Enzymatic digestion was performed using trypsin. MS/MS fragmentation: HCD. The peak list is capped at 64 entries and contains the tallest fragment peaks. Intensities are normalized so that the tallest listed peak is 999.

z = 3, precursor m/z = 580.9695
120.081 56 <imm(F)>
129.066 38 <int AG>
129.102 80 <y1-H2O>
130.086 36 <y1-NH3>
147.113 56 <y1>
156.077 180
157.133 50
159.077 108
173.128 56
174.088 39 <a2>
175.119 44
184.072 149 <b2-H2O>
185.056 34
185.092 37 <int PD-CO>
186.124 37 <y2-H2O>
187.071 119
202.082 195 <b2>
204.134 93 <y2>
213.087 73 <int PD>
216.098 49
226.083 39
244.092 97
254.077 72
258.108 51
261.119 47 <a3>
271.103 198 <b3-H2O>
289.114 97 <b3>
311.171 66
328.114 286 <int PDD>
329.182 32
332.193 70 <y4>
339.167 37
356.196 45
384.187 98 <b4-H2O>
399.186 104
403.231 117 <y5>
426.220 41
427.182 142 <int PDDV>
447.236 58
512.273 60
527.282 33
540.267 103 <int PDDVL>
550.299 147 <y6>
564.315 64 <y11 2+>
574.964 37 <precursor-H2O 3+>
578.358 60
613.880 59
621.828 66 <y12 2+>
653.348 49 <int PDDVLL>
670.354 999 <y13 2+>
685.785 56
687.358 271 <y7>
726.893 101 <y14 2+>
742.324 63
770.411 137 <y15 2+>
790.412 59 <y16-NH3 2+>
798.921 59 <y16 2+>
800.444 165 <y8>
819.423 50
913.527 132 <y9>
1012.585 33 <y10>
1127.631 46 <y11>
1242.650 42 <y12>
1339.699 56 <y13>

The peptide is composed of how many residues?
It contains 17 residues.

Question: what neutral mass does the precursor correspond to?
Take the m/z, subtract 1.00728, multiply what remains by 3, and you get 1739.887 Da.

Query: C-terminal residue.
It is lysine (K).

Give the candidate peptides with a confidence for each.
(cam)-SGSLPDDVLLHFAGAGK, probability 85%; alternatively other, probability 15%

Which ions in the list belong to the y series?
y1, y2, y4, y5, y6, y7, y8, y9, y10, y11, y12, y13, y14, y15 and y16.